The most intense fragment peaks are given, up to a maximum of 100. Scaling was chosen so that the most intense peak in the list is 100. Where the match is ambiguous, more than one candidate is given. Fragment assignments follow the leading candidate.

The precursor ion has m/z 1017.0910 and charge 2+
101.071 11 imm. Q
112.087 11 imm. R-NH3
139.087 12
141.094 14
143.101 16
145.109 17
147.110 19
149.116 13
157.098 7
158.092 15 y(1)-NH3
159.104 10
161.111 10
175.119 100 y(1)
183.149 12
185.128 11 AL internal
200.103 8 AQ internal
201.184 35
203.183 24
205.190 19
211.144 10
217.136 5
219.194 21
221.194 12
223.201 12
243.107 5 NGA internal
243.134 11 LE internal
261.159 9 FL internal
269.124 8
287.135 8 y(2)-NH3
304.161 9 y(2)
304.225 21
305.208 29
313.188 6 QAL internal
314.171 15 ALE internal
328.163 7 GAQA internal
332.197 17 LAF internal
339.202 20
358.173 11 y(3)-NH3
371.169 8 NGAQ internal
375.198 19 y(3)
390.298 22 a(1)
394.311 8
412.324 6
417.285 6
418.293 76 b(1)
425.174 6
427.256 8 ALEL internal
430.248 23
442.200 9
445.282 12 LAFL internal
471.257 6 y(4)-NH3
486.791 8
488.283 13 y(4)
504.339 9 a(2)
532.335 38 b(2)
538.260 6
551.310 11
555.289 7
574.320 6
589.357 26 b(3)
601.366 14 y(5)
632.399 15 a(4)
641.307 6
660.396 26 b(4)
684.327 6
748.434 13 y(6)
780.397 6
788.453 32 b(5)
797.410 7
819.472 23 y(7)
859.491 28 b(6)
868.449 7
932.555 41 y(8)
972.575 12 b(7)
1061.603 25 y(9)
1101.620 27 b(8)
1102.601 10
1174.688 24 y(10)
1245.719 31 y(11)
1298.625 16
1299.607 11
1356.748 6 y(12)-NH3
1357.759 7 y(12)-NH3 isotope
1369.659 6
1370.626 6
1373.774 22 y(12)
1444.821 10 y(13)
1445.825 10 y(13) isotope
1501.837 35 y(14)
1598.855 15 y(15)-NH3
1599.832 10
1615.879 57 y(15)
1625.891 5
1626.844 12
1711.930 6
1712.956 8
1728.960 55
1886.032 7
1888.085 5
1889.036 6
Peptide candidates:
* [+304.2054]-LNGAQALELAFLIAER (confident)
Calculated monoisotopic mass: 2032.1624 Da; Precursor error: +2.5 ppm; Intensity explained: 60%; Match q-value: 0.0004; Protein: Phospho-2-dehydro-3-deoxyheptonate aldolase (AroA, B7FRJ9); Residues the ladder does not order: none

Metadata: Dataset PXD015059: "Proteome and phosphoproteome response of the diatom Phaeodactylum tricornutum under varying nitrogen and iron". Organism of origin: Phaeodactylum tricornutum. Recorded for this sample: material: cells. Enzyme used for proteolysis: trypsin. Acquired on LTQ Orbitrap Velos.